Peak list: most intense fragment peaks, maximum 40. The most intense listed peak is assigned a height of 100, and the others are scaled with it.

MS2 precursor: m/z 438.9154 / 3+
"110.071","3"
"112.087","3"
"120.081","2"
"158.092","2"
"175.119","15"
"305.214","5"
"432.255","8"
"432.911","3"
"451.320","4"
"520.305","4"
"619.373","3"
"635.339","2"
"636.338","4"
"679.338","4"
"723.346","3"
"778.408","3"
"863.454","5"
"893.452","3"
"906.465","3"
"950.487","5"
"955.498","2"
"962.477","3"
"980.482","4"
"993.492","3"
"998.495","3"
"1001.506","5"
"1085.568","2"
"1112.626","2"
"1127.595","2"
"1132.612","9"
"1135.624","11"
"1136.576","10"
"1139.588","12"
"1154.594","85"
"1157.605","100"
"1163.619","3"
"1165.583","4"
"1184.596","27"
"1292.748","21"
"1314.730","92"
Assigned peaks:
* 1314.730 = parent
* 175.119 = y1
* 432.255 = y4
* 305.214 = whole tag
* 679.338 = y6-NH3
* 520.305 = b2
* 112.087 = R-NH3 immonium
* 906.465 = y8-NH3
* 432.911 = parent-H2O 3+
* 619.373 = b3
* 778.408 = y7-NH3
* 158.092 = y1-NH3
Putative peptide: (tmtpro)-SQVIEGISR + a sodium ion in place of a proton (+21.982 Da) (site open) - 40%; alternatively something else - 60%

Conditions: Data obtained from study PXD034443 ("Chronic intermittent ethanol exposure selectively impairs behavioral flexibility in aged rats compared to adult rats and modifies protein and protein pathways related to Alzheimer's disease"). The sample under study is from Rattus norvegicus. Sample details: material: hippocampus; time: aged (70 weeks old at start); tmt mix: ethanol gavage and water gavage rats; fraction: 23. The proteins were cleaved with trypsin. Analysis was carried out on Q Exactive HF.